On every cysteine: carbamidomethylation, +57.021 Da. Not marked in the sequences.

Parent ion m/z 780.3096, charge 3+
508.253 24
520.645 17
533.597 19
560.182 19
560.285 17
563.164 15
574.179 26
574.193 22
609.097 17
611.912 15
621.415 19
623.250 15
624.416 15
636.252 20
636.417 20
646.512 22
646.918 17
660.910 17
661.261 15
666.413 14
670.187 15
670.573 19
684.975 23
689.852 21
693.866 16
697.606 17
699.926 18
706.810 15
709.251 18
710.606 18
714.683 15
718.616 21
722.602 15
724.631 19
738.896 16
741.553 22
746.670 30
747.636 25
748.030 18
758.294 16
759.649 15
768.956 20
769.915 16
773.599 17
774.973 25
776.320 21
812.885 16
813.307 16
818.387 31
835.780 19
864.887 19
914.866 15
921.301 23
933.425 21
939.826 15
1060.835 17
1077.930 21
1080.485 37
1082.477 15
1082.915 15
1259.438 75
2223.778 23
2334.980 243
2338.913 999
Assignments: 2338.913 (prec), 1259.438 (b_9), 1080.485 (y_8), 818.387 (y_6), 747.636 (prec-H3PO4(3+)), 718.616 (y_15(3+)), 933.425 (y_7), 1082.915 (b_16(2+))
Potential peptides:
1) GQY[+79.9663]EHY[+79.9663]HAIFDQMQQQR (prob. 90%)
Mods: phosphorylation on Y3 and phosphorylation on Y6; Theoretical neutral mass: 2337.9028 Da; Precursor error: +1.8 ppm; Share of listed intensity explained: 50%; Bonds covered: 5 of 16; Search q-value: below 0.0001; Protein: Serine/threonine-protein kinase Nek1 (NEK1, Q96PY6); Location: 441-457; Taxon: Homo sapiens; Precursor neutral mass: 2337.907 Da

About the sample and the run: The sample comes from Homo sapiens. Sample conditions: strain: HEK293T; material: cell lysate; extract: TiO2 phosphopeptide enrichment. Protease used: trypsin.